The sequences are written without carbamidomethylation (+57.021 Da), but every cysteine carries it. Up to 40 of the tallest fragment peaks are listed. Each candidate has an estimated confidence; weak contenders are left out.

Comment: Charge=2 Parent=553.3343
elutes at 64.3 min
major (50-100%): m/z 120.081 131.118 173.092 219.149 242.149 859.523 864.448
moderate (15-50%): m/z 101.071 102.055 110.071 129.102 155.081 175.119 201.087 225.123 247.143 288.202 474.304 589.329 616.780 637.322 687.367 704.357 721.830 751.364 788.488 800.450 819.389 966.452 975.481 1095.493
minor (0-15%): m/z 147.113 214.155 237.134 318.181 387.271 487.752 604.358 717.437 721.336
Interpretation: FVAALTDKLK (prob. 99%)
Mods: none; Monoisotopic mass: 1104.6543 Da; Intensity explained: 34%; Bonds covered: 3 of 9; Residues whose order the peaks leave open: F1-V2, A4-L9
Assignments:
y1 147.113
y7 788.488
y8 859.523
b2 247.143
b3 318.181
y1-H2O 129.102
a2 219.149
int(VAA) 242.149
imm F 120.081
Further peaks fit a co-eluting peptide: AEQVHEFDDDSVLR (3+), giving y1 175.119, b2 201.087, y2 288.202, y3 387.271, y4 474.304, y5 589.329, y6 704.357, y8 966.452, y9 1095.493

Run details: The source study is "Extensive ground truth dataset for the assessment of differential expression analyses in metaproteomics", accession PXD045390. Peptides were generated by digestion with trypsin. These are HCD spectra acquired on Orbitrap Exploris 480.